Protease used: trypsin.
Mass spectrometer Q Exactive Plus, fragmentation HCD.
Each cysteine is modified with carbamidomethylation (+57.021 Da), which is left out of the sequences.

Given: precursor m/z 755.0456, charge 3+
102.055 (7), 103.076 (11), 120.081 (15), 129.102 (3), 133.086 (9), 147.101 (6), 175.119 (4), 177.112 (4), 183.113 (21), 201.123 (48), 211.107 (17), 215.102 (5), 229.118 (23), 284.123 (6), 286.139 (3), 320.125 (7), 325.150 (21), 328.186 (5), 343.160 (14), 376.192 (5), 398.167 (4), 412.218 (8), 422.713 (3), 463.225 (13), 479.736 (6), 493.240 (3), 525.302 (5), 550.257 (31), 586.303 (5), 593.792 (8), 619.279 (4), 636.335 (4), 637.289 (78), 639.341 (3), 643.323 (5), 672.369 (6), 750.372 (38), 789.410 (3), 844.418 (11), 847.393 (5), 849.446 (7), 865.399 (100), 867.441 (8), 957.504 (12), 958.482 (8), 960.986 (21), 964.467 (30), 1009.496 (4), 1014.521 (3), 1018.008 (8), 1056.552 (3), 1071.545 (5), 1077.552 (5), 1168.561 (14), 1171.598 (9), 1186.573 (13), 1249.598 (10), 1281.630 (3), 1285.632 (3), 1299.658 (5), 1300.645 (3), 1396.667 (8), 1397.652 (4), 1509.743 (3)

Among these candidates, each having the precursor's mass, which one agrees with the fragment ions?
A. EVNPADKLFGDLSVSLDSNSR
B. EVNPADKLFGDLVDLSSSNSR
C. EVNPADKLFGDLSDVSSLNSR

B fits best.

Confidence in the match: 0.99
Peak labels: 102.055 a1+, 120.081 F immonium, 175.119 y1+, 201.123 a2+, 211.107 b2-H2O+, 215.102 internal VD, 229.118 b2+, 284.123 internal PAD, 286.139 internal GDL, 320.125 internal FGD, 325.150 b3-H2O+, 328.186 internal DLV, 343.160 b3+, 376.192 y3+, 398.167 internal NPAD, 412.218 internal PADK, 463.225 y4+, 493.240 b5-H2O+, 525.302 internal PADKL, 550.257 y5+, 593.792 b11++, 619.279 y6-H2O+, 637.289 y6+, 672.369 internal PADKLF, 750.372 y7+, 847.393 y8-H2O+, 849.446 b8-H2O+, 865.399 y8+, 960.986 y18++, 964.467 y9+, 1009.496 y19-NH3++, 1014.521 b9+, 1018.008 y19++, 1071.545 b10+, 1077.552 y10+, 1168.561 b11-H2O+, 1186.573 b11+, 1249.598 y12+, 1299.658 b12+, 1396.667 y13+, 1509.743 y14+